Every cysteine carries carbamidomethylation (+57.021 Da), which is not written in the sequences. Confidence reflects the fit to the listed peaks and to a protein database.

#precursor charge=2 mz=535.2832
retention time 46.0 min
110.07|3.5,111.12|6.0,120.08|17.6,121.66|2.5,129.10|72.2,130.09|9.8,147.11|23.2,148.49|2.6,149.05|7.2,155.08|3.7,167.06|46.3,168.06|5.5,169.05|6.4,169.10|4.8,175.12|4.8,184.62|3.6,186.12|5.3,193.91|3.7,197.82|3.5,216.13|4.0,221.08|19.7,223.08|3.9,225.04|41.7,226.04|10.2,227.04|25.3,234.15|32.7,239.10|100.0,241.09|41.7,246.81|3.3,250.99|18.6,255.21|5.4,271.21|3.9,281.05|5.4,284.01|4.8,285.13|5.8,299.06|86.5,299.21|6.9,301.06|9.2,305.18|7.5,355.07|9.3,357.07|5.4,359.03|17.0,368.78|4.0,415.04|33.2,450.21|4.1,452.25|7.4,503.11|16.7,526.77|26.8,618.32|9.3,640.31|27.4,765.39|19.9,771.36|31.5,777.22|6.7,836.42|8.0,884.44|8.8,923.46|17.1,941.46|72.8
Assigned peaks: 147.11 -> y(1), 234.15 -> y(2), 305.18 -> y(3), 452.25 -> y(4), 640.31 -> y(6), 771.36 -> y(7), 884.44 -> y(8), 941.46 -> y(9), 186.12 -> b(2), 299.21 -> b(3), 618.32 -> b(6), 765.39 -> b(7), 836.42 -> b(8), 923.46 -> b(9), 129.10 -> y(1)-H2O, 130.09 -> y(1)-NH3, 216.13 -> y(2)-H2O, 169.10 -> b(2)-NH3, 271.21 -> a(3), 526.77 -> precursor-NH3++, 120.08 -> imm(F)
Matches:
1. KGIMGMFASK (confidence 0.99)
Formula: C47H80N12O12S2; Calculated monoisotopic mass: 1068.5460 Da; Mass error: +5.5 ppm; Share of listed intensity explained: 42%; From protein: DNA polymerase delta subunit 3 (POLD3, Q15054); Neutral mass: 1068.552 Da

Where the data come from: The sample under study is from Homo sapiens. Fragmentation used: HCD.